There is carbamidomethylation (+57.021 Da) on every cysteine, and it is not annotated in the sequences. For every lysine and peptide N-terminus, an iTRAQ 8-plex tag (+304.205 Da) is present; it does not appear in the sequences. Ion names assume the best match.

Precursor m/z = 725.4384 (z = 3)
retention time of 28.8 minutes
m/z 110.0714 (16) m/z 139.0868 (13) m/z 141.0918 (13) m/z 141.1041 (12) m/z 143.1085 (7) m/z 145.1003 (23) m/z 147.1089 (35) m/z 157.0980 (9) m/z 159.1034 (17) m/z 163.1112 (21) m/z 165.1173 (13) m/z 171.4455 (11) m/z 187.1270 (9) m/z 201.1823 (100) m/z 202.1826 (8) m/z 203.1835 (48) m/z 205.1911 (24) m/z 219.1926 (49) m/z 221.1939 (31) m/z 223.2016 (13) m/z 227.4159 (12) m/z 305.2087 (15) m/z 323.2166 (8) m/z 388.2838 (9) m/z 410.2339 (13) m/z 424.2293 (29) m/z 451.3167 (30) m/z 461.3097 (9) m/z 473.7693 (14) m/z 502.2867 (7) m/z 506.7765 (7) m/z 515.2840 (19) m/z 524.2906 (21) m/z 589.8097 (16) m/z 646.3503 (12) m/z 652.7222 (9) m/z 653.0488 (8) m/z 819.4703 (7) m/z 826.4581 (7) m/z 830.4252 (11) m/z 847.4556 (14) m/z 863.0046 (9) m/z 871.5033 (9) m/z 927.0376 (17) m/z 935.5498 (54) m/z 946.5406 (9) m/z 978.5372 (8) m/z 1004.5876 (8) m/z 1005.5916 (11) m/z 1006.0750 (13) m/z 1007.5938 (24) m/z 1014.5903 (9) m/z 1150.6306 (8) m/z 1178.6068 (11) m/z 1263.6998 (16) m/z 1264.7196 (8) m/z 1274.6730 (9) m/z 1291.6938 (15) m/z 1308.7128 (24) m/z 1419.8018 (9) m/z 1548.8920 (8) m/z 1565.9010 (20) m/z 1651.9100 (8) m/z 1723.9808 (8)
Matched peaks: 451.32 y1, 461.31 b1, 847.46 b4, 424.23 b4^2, 946.54 b5, 473.77 b5^2, 524.29 b6^2, 1178.61 b7, 589.81 b7^2, 1291.69 b8, 646.35 b8^2, 1723.98 b9, 830.43 b4-17, 515.28 b6-18^2, 1274.67 b8-17, 1263.70 a8
Best candidate: REQEVTMLKK (secure)
PTMs: only the fixed ones; Formula: C74[13C]21H168N25[15N]3O26S; Mass error: -4.0 ppm; Matched intensity: 23%; Cleavages seen: 7 of 9; Order not fixed by the main ion series: E2-E4

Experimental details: Sample species: Capra hircus. Sample conditions: strain: Anhui white goat; material: ovary; itraq mix: prepubertal and pubertal ovaries. Digestion protease: trypsin. Acquisition was done on Q Exactive HF.